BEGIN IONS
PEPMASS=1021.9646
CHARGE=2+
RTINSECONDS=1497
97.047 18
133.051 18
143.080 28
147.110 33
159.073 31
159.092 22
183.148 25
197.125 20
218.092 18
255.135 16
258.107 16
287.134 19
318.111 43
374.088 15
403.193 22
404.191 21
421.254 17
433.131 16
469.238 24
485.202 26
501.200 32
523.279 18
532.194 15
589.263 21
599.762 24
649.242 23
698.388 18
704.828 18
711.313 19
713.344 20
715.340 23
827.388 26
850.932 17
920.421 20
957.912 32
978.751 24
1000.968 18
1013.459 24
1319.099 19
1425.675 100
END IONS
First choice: ADMDALPIQEMVEWEHK as its M+1 isotope, doubtful
Precursor neutral mass: 2041.915 Da (M+1 peak)
Assignments: 147.110 y1; 159.073 a2; 159.092 imm. W; 318.111 b3; 433.131 b4; 599.762 y9-NH3++; 704.828 y11-NH3++; 711.313 y5-NH3; 713.344 y11++; 827.388 b8; 1425.675 y11

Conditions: Peptides were produced with trypsin as the protease. The spectra were recorded on 6540 Q-TOF LC/MS.